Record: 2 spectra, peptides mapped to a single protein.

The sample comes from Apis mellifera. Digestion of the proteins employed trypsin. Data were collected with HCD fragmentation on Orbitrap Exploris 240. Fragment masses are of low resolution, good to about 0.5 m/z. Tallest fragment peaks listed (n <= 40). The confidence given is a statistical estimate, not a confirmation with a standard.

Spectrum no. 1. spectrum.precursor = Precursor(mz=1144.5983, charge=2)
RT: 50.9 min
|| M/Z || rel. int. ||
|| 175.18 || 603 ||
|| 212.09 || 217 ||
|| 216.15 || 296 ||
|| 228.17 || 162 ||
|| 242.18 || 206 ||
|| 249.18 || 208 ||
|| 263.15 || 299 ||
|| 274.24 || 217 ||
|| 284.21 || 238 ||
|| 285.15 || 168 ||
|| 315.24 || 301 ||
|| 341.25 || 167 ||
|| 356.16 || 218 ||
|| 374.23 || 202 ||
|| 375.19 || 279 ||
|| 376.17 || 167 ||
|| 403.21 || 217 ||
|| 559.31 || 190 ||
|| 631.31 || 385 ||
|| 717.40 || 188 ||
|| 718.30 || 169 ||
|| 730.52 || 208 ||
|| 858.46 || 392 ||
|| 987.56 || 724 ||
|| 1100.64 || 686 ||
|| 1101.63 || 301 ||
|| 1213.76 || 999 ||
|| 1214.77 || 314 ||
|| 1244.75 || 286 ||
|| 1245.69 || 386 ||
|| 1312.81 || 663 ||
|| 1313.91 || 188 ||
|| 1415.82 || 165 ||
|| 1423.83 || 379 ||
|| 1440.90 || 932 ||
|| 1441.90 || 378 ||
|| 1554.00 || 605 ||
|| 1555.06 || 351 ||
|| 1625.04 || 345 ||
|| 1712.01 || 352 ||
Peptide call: FDVNTSAIQVLIEQVNNLDR
Reliability: firm, 99%
Identified fragments: 1213.76 y10 | 1440.90 y12 | 987.56 y8 | 1100.64 y9 | 1312.81 y11 | 1554.00 y13 | 175.18 y1 | 858.46 y7 | 631.31 y5 | 1423.83 y12-NH3 | 1441.90 y12 M+1 | 1712.01 y15 | 1555.06 y13 M+1 | 1625.04 y14 | 1214.77 y10 M+1 | 1101.63 y9 M+1 | 263.15 b2 | 403.21 y3 | 730.52 y6 | 559.31 b5-H2O | 1313.91 y11 M+1 | 717.40 b7-H2O

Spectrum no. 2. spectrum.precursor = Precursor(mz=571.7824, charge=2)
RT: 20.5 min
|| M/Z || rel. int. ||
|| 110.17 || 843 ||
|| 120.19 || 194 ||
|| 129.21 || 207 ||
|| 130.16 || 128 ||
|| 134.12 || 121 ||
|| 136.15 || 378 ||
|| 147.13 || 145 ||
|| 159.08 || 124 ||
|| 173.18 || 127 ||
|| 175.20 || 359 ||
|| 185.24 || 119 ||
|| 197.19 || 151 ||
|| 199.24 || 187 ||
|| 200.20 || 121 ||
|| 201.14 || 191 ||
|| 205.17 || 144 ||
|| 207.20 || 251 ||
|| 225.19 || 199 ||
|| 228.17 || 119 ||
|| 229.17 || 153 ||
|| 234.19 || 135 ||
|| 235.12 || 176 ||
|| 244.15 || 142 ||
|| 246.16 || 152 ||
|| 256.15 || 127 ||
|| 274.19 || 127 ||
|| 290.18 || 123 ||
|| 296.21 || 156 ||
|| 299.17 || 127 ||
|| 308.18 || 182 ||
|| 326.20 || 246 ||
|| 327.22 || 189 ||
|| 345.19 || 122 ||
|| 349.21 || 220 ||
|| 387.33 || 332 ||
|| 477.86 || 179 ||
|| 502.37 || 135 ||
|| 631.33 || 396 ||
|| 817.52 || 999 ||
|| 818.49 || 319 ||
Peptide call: TSHWEDLVR
Reliability: firm, 99%
Identified fragments: 817.52 y6 | 110.17 imm(H) | 631.33 y5 | 175.20 y1 | 387.33 y3 | 818.49 y6 M+1 | 326.20 b3 | 308.18 b3-H2O | 477.86 y7++ | 502.37 y4 | 256.15 y2-H2O | 274.19 y2 | 159.08 imm(W)

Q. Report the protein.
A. Clathrin heavy chain (550716, A0A7M7RB98).